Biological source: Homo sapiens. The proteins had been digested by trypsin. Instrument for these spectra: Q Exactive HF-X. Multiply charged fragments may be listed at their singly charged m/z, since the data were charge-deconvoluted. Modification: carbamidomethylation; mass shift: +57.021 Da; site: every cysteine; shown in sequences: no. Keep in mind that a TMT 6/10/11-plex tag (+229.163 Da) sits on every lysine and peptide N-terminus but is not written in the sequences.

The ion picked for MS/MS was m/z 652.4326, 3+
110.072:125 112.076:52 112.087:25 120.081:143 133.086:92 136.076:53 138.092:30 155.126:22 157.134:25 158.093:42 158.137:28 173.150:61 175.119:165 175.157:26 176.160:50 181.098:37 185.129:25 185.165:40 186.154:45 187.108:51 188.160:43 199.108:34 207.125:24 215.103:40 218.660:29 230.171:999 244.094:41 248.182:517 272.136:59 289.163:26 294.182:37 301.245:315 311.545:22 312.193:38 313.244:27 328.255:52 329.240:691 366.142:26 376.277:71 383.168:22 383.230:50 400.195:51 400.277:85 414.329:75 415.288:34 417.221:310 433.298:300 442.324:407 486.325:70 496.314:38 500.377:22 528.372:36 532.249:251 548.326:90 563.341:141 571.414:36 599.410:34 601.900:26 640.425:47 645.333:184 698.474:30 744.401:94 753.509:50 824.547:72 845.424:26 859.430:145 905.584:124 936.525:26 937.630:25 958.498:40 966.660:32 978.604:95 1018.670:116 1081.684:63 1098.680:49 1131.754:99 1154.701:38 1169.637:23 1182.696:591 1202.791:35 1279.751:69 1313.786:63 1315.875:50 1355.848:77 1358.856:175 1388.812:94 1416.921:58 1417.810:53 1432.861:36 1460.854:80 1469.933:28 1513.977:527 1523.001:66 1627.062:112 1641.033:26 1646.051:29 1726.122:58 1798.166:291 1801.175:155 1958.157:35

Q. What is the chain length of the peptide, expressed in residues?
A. The peptide is 12 residues long.

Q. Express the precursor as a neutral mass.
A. Subtract 1.00728 from the m/z and multiply the result by 3: 1954.276 Da.

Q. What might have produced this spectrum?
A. VIPTLALLKDGK
Confidence: 99%

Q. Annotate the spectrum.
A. 230.171 [cleaved tag], 294.182 [int(IPT-H2O)], 301.245 [a1], 312.193 [int(IPT)], 329.240 [b1], 376.277 [y1], 383.230 [int(PTLA)], 414.329 [a2], 415.288 [y2-H2O], 433.298 [y2], 442.324 [b2], 496.314 [int(PTLAL)], 548.326 [y3], 601.900 [y7++], 640.425 [b4], 753.509 [b5], 824.547 [b6], 905.584 [y4], 937.630 [b7], 1018.670 [y5], 1131.754 [y6], 1202.791 [y7], 1315.875 [y8], 1416.921 [y9], 1513.977 [y10], 1523.001 [b10], 1627.062 [y11]

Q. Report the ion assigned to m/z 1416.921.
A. m/z: 1416.921 | Ion: y9 | Description: the last 9 residues (TLALLKDGK), charge 1+